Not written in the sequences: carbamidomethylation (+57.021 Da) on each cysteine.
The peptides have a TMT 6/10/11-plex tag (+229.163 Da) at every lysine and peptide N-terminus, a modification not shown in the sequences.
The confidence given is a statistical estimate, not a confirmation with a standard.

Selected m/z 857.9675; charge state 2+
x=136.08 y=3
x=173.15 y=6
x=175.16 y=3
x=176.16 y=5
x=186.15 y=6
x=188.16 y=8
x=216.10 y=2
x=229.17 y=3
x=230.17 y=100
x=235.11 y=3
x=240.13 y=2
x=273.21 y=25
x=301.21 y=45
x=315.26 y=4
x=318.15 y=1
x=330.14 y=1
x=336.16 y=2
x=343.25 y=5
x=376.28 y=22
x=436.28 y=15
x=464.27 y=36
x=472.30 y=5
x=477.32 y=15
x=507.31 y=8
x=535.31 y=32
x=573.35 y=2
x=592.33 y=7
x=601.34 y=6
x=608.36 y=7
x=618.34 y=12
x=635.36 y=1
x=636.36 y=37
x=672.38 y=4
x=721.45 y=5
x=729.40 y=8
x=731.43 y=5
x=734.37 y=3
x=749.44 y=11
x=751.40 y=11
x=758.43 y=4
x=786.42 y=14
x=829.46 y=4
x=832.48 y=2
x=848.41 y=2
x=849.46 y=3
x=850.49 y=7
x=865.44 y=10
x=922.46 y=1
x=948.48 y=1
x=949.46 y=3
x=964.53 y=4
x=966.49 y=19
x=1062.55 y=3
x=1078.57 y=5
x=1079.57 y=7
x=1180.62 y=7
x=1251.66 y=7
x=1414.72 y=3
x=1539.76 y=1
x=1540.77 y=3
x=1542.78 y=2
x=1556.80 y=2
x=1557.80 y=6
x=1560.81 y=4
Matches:
* AYATITNNCTK	99%
PTMs: only the fixed ones
Formula: C68[13C]8H125N17[15N]2O23S
Calculated monoisotopic mass: 1713.9126 Da
Mass error: +4.6 ppm
Protein match: Titin (Ttn, A2ASS6)
Location: 27033-27043
Species: Mus musculus
Peaks accounted for: 376.28 y(1) | 477.32 y(2) | 751.40 y(4) | 865.44 y(5) | 966.49 y(6) | 1079.57 y(7) | 1180.62 y(8) | 1251.66 y(9) | 1414.72 y(10) | 301.21 b(1) | 464.27 b(2) | 535.31 b(3) | 636.36 b(4) | 749.44 b(5) | 850.49 b(6) | 964.53 b(7) | 1078.57 b(8) | 734.37 y(4)-NH3 | 848.41 y(5)-NH3 | 948.48 y(6)-H2O | 949.46 y(6)-NH3 | 1062.55 y(7)-NH3 | 618.34 b(4)-H2O | 731.43 b(5)-H2O | 832.48 b(6)-H2O | 273.21 a(1) | 436.28 a(2) | 507.31 a(3) | 608.36 a(4) | 721.45 a(5) | 849.46 precursor-NH3++ | 216.10 int TN | 235.11 int YA | 318.15 int YAT-H2O | 330.14 int TNN | 336.16 int YAT | 136.08 Y immonium | 230.17 intact tag

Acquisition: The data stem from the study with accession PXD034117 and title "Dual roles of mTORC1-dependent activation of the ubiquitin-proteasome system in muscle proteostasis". The origin of the sample is Mus musculus. Sample details: material: skeletal muscle. The protein sample was treated with trypsin for digestion. What were the spectra measured on? Q Exactive HF.